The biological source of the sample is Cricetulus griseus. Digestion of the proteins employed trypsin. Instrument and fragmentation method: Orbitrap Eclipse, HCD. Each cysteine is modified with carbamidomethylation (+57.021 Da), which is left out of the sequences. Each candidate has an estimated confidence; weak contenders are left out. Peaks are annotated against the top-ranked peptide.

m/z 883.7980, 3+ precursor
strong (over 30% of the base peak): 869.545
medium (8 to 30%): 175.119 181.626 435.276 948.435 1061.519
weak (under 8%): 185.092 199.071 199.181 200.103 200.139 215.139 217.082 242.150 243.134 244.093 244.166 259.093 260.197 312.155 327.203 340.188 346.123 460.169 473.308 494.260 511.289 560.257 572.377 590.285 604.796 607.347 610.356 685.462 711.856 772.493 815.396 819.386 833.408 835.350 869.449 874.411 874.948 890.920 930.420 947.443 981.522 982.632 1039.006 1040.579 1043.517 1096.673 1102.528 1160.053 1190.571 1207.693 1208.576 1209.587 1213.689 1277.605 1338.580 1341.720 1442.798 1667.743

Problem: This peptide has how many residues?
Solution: Residue count: 24.

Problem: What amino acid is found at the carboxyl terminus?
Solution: It is lysine (K).

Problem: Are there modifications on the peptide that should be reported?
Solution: Yes, specifically oxidation on M5.

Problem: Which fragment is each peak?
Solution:
| m/z | ion |
|---|---|
| 260.20 | y2 |
| 473.31 | y4 |
| 572.38 | y5 |
| 685.46 | y6 |
| 772.49 | y7 |
| 869.55 | y8 |
| 435.28 | y8^2+ |
| 982.63 | y9 |
| 1096.67 | y10 |
| 243.13 | b2 |
| 590.29 | b5 |
| 833.41 | b8 |
| 948.44 | b9 |
| 1061.52 | b10 |
| 1667.74 | b15 |
| 312.16 | b3-H2O |
| 815.40 | b8-H2O |
| 930.42 | b9-H2O |
| 1043.52 | b10-H2O |
| 1190.57 | b11-H2O |
| 1277.61 | b12-H2O |
| 215.14 | a2 |
| 185.09 | internal PS |
| 199.07 | internal ES-H2O |
| 217.08 | internal ES |
| 244.09 | internal EN |
| 259.09 | internal EE |
| 327.20 | internal LVN |
| 346.12 | internal SEE |
| 460.17 | internal SEEN |
| 511.29 | internal PSLVN |
| 610.36 | internal PSLVNV |

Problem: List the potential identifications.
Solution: LESLM[+15.9949]GSVDLFSEENIPSLVNVLK
Certainty: 0.99

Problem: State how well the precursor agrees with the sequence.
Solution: Theory gives m/z 883.7946; the error is then +3.9 ppm.

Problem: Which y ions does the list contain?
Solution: y2, y4, y5, y6, y7, y8, y9 and y10.

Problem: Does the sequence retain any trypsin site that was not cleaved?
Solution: Zero missed sites.

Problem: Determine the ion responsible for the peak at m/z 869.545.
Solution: The ion observed at m/z 869.545 is y8. It represents the last 8 residues (PSLVNVLK), charge 1+.